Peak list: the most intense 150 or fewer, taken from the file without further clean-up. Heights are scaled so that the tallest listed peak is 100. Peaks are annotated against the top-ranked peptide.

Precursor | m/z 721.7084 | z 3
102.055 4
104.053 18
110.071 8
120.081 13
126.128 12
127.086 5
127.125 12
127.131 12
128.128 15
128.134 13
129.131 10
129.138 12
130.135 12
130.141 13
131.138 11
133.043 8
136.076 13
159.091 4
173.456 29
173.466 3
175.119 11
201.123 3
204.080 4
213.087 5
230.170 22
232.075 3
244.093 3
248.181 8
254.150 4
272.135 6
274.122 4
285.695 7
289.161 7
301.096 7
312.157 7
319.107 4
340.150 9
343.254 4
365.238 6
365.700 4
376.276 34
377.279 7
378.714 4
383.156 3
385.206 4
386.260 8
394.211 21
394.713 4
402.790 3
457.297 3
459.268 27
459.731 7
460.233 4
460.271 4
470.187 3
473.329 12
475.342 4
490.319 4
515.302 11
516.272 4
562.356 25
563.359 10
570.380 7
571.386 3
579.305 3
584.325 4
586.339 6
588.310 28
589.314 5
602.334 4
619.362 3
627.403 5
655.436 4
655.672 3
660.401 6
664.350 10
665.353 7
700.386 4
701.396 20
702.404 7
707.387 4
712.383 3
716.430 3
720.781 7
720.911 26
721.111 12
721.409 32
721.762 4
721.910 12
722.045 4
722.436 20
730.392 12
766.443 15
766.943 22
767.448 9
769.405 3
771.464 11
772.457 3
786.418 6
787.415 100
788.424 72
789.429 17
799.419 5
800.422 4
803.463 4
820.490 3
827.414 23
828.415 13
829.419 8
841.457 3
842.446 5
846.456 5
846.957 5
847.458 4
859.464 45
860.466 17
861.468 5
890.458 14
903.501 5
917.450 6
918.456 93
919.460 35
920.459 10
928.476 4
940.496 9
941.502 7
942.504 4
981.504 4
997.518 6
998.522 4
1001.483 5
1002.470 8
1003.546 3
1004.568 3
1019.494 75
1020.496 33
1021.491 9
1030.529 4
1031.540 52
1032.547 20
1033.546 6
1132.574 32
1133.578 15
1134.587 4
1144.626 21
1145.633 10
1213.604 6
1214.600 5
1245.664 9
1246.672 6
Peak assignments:
y1	175.12
y2	289.16
y4	459.27
y5	588.31
y6	701.40
y8	859.46
y9	1019.49
y10	1132.57
y11	1245.66
b2	386.26
b3	515.30
b4	602.33
b5	730.39
b6	787.42
b7	918.46
b8	1031.54
b9	1144.63
y2-17	272.14
y8-18	841.46
y9-18	1001.48
y9-17	1002.47
b4-18	584.33
b5-18	712.38
b6-18	769.41
a5	702.40
a7	890.46
a8	1003.55
int. SI	201.12
int. C[Carbamidomethyl]A-28	204.08
int. C[Carbamidomethyl]A	232.08
int. LC[Carbamidomethyl]	274.12
int. C[Carbamidomethyl]AS-18	301.10
int. C[Carbamidomethyl]AS	319.11
imm. E	102.06
imm. M	104.05
imm. C(cam)	133.04
whole tag	230.17
reporter ion	126.13
reporter ion	127.13
reporter ion	127.13
reporter ion	128.13
reporter ion	128.13
reporter ion	129.13
reporter ion	129.14
reporter ion	130.14
reporter ion	130.14
reporter ion	131.14
y4 isotope	460.27
y5 isotope	589.31
b6 isotope	788.42
b6 2nd isotope	789.43
y8 isotope	860.47
y8 2nd isotope	861.47
b7 isotope	919.46
b7 2nd isotope	920.46
y9 isotope	1020.50
y9 2nd isotope	1021.49
b8 isotope	1032.55
b8 2nd isotope	1033.55
y10 isotope	1133.58
y10 2nd isotope	1134.59
b9 isotope	1145.63
y11 isotope	1246.67
Sequence: [TMT6plex]-GVESQGMLLC[Carbamidomethyl]ASIEGINR
Estimated probability: 0.99
Also possible: none in contention
Elemental formula: C87[13C]4H156N25[15N]O30S2; Calculated mass: 2162.1027 Da; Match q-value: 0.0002; Precursor neutral mass: 2162.103 Da

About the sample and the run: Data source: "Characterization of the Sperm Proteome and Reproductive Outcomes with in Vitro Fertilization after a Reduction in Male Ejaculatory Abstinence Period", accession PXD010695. The sample derives from Homo sapiens. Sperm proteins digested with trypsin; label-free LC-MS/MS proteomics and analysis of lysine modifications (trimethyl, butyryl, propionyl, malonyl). Experimental condition: material: sperm from semen; clinical group: normal. Proteins were cut into peptides with trypsin. Mass spectrometer: Orbitrap Fusion. Fragmentation method: HCD.